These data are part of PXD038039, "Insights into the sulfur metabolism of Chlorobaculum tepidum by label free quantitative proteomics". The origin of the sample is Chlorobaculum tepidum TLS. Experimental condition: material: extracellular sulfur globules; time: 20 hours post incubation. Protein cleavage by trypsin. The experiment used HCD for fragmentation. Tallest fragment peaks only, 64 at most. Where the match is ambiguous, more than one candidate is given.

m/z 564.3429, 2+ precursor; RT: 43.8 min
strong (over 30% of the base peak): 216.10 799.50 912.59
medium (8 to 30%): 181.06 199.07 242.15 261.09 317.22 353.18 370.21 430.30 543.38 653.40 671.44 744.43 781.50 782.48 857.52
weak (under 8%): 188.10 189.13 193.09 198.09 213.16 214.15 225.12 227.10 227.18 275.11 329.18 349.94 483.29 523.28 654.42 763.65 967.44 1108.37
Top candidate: SQIQQLLGIK
Confidence: 99%
PTMs: none | Formula: C50H90N14O15 | Mass error: +0.2 ppm | Share of listed intensity explained: 73% | Bond coverage: 6 of 9 | Protein match: Phenylacetate-coenzyme A ligase (paaK, Q8KG56) | Organism: Chlorobaculum tepidum | Observed mass: 1126.671 Da
Fragment annotation: 188.10 = a2, 198.09 = b2-H2O, 199.07 = b2-NH3, 214.15 = int. QI-CO, 216.10 = b2, 227.18 = int. LL, 242.15 = int. QI, 317.22 = y3, 329.18 = b3, 370.21 = int. QIQ, 430.30 = y4, 483.29 = int. IQQL, 543.38 = y5, 654.42 = y6-NH3, 671.44 = y6, 782.48 = y7-NH3, 799.50 = y7, 912.59 = y8